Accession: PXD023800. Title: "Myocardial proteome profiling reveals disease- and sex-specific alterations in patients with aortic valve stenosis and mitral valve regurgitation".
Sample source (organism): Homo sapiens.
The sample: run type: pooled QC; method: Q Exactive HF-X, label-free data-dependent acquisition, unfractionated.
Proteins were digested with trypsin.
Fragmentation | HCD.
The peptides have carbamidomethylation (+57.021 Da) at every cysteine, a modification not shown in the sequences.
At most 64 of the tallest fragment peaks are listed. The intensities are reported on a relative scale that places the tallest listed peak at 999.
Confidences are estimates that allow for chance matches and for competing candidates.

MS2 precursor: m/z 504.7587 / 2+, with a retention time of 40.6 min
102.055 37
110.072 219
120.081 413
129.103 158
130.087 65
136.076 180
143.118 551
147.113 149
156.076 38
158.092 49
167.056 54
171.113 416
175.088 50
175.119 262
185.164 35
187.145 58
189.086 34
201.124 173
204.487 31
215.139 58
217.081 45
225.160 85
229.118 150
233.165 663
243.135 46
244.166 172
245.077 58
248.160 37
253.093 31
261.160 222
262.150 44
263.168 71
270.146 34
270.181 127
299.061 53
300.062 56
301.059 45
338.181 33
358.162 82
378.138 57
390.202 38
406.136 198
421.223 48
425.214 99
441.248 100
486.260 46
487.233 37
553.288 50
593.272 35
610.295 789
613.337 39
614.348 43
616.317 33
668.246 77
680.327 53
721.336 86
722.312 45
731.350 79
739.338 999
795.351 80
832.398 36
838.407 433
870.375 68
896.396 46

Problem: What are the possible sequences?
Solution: {"GLVEGQSYR": "99%"}

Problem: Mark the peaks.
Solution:
175.12  y1 +R
338.18  y2 +Y
425.21  y3 +S
610.30  y5 +GQ
739.34  y6 +E
838.41  y7 +V
171.11  b2 +GL
270.18  b3 +V
158.09  y1-NH3
593.27  y5-NH3
722.31  y6-NH3
143.12  a2
201.12  int VE-CO
229.12  int VE
102.06  Imm-E
136.08  Imm-Y

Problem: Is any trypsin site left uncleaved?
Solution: No site was missed.

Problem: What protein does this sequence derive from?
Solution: Myomesin-3 (MYOM3, Q5VTT5), residues 436 to 444.

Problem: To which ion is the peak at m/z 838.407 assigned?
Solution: The peak at m/z 838.407 comes from y7, that is, the last 7 residues (VEGQSYR), charge 1+.

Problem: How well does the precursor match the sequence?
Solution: Calculated m/z: 504.7591; error: -0.8 ppm.